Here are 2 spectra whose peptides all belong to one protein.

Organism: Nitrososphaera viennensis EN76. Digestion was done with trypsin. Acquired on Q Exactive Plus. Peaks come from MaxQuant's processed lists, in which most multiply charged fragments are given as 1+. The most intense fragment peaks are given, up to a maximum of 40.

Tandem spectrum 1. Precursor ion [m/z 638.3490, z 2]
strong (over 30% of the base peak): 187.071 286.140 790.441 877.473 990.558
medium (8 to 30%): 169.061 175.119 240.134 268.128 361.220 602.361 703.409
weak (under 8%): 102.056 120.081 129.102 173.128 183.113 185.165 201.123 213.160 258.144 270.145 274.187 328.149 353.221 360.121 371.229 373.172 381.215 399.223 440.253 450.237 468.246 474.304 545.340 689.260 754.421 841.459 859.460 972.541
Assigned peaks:
mz,ion
175.119,y1 +R
274.187,y2 +V
361.220,y3 +S
474.304,y4 +L
545.340,y5 +A
602.361,y6 +G
703.409,y7 +T
790.441,y8 +S
877.473,y9 +S
990.558,y10 +L
187.071,b2 +EG
286.140,b3 +V
399.223,b4 +L
859.460,y9-H2O
972.541,y10-H2O
169.061,b2-H2O
268.128,b3-H2O
381.215,b4-H2O
468.246,b5-H2O
102.056,a1
258.144,a3
371.229,a4
173.128,internal-LS-CO
183.113,internal-LS-H2O
185.165,internal-VL-CO
201.123,internal-LS
213.160,internal-VL
Plausible peptides: {"EGVLSSTGALSVR": 0.99}

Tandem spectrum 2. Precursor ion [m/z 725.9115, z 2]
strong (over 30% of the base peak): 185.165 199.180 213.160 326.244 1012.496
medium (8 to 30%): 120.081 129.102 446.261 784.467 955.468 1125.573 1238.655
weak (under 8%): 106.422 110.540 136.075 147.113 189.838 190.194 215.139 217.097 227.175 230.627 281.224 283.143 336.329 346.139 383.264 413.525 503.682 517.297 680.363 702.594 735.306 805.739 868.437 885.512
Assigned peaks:
mz,ion
147.113,y1 +K
446.261,y4 +GEI
517.297,y5 +A
680.363,y6 +Y
868.437,y8 +TS
955.468,y9 +S
1012.496,y10 +G
1125.573,y11 +I
1238.655,y12 +L
213.160,b2 +IV
326.244,b3 +L
129.102,y1-H2O
185.165,a2
199.180,internal-LI-CO
227.175,internal-LI
383.264,internal-VLIG
136.075,immonium Y
Plausible peptides: {"IVLIGSTSYAGEIK": 0.99}

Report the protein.
Phosphoenolpyruvate carboxykinase (ATP) (pckA, A0A060HP76).

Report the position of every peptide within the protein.
EGVLSSTGALSVR (33-45), IVLIGSTSYAGEIK (180-193).

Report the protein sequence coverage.
They cover 5% of the protein, 27 of its 523 residues.